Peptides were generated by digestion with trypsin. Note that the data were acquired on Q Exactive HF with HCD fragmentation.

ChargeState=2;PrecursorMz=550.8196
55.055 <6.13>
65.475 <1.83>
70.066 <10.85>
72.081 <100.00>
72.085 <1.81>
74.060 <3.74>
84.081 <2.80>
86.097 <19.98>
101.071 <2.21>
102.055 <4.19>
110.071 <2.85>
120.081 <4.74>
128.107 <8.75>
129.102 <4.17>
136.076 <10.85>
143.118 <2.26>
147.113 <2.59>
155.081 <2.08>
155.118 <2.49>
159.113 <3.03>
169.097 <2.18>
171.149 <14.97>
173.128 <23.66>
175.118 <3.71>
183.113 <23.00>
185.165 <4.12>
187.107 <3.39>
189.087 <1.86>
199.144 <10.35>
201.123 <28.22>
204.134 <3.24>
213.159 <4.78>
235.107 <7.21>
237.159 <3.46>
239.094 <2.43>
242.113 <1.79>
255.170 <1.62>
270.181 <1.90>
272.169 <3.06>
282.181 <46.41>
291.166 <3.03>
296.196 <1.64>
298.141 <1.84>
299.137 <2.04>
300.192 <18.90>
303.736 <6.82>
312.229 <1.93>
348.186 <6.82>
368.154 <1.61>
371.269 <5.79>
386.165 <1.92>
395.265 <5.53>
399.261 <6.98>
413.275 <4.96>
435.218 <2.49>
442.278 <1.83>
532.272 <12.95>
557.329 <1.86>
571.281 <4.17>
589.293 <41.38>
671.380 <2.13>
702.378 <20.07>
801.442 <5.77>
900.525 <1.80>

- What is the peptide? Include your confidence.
  VTVVLGPSGSGK - almost certain

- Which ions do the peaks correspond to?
  147.113: y1 +K; 204.134: y2 +G; 291.166: y3 +S; 348.186: y4 +G; 435.218: y5 +S; 532.272: y6 +P; 589.293: y7 +G; 702.378: y8 +L; 801.442: y9 +V; 201.123: b2 +VT; 300.192: b3 +V; 399.261: b4 +V; 129.102: y1-H2O; 187.107: y2-NH3; 571.281: y7-H2O; 183.113: b2-H2O; 282.181: b3-H2O; 173.128: a2; 155.081: int GP; 171.149: int VV-CO; 185.165: int VL-CO; 199.144: int VV; 213.159: int VL; 242.113: int GPS; 270.181: int VLG; 299.137: int GPSG; 312.229: int VVL; 386.165: int PSGSG; 413.275: int TVVL; 70.066: P immonium; 72.081: V immonium; 74.060: T immonium; 84.081: K-NH3 immonium; 86.097: L/I immonium

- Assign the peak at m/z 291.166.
  The annotation at m/z 291.166 is y3, which stands for the last 3 residues (SGK), charge 1+.

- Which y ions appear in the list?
  y1, y2, y3, y4, y5, y6, y7, y8 and y9.

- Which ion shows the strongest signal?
  You are looking at V immonium at m/z 72.081, which corresponds to the immonium ion of valine.

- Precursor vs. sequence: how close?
  Theoretical m/z = 550.8191, thus error = +0.8 ppm.